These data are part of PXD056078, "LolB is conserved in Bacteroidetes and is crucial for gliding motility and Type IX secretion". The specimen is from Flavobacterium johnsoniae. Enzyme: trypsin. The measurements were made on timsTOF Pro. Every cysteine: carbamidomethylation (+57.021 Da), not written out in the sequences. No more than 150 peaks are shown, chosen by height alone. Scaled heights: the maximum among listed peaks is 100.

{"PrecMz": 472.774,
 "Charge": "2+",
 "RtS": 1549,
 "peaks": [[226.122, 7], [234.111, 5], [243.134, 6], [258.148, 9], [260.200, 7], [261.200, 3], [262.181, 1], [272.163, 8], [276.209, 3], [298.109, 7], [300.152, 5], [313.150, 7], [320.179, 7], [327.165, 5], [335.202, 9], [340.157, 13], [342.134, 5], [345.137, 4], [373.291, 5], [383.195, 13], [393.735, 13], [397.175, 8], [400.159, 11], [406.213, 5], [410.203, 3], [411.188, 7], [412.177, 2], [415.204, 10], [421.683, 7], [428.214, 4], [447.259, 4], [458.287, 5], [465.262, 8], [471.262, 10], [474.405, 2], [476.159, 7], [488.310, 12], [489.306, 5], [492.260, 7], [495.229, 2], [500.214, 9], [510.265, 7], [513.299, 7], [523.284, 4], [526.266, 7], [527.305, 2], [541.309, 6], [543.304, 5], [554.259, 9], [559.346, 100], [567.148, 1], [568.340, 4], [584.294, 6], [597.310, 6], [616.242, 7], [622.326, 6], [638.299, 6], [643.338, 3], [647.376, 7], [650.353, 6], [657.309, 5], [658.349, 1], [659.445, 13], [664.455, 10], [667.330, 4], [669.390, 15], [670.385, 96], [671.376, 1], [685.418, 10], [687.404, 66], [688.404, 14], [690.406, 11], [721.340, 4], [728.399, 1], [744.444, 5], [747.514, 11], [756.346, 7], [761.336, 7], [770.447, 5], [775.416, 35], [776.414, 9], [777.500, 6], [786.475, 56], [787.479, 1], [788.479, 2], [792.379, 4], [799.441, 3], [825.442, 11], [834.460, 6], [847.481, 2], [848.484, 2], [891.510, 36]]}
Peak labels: {"260.200": "y2", "488.310": "y4", "559.346": "y5", "687.404": "y6", "786.475": "y7", "393.735": "y7²⁺", "258.148": "b3", "669.390": "y6-H2O", "670.385": "y6-NH3", "335.202": "y6-H2O²⁺", "554.259": "b6-H2O", "667.330": "b7-H2O", "428.214": "int. QADI", "688.404": "y6+i", "787.479": "y7+i"}
Candidate peptides:
1. GTVQADILK [0.98]
Explained intensity: 45%; Cleavages seen: 5 of 8; Protein's organism: Flavobacterium johnsoniae; Precursor neutral mass: 943.533 Da